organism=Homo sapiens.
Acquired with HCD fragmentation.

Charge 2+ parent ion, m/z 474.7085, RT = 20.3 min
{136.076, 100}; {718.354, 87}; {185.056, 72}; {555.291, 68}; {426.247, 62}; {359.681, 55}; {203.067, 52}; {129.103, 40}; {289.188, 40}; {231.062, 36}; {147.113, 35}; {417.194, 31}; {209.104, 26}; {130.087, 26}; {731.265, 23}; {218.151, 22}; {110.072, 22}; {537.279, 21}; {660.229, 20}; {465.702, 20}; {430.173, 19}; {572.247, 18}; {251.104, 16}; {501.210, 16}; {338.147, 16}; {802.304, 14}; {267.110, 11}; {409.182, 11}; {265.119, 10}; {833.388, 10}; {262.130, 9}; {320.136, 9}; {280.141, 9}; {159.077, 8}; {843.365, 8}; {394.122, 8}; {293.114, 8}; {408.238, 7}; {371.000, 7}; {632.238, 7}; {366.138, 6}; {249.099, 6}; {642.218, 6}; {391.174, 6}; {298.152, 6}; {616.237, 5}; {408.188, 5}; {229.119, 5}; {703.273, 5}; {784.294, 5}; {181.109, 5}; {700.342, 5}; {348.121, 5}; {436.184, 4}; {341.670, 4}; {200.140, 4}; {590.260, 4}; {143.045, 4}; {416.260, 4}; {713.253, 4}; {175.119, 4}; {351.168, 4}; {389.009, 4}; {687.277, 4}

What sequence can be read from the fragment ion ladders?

Precursor m/z 474.7085 at 2+ works out to 947.402 Da neutral mass.

From a start of water plus a proton (19.018), the y ions read from the C-terminal end:
y1 147.113: +128.095 = K
y2 218.151: +71.038 = A
y3 289.188: +71.037 = A
y4 426.247: +137.059 = H
y5 555.291: +129.044 = E
y6 718.354: +163.063 = Y
y7 833.388: +115.034 = D
Step from the final y ion to the whole peptide (MH+): 115.02 = D

b series, N-terminal residue first, counted from a proton (1.007):
b2 231.062: +230.055 = tentatively D + D
b3 394.122: +163.060 = Y
b5 660.229: +266.107 = a gap consistent with E + H
b6 731.265: +71.036 = A
b7 802.304: +71.039 = A
From the last b ion up to MH+ less water: 128.10 = K

Match = DDYEHAAK, mass (calc.) = 947.398 Da.

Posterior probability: 99%
Assignments: {"Imm-Y": 136.076, "y6": 718.354, "y5": 555.291, "y4": 426.247, "y6++": 359.681, "a2": 203.067, "y1-H2O": 129.103, "y3": 289.188, "b2": 231.062, "y1": 147.113, "y7++": 417.194, "internal HA": 209.104, "y1-NH3": 130.087, "b6": 731.265, "y2": 218.151, "Imm-H": 110.072, "y5-H2O": 537.279, "b5": 660.229, "p-H2O++": 465.702, "internal YEH": 430.173, "internal YEHA": 501.210, "internal EHA": 338.147, "b7": 802.304, "internal EH": 267.110, "internal EHAA": 409.182, "internal YE-CO": 265.119, "y7": 833.388, "internal EHA-H2O": 320.136, "internal HAA": 280.141, "b3": 394.122, "internal YE": 293.114, "y4-H2O": 408.238, "a5": 632.238, "b6++": 366.138, "internal EH-H2O": 249.099, "b5-H2O": 642.218, "y7-H2O++": 408.188, "a6": 703.273, "b7-H2O": 784.294, "internal HA-CO": 181.109, "y6-H2O": 700.342, "y2-H2O": 200.140, "b6-H2O": 713.253, "y6-NH3++": 351.168}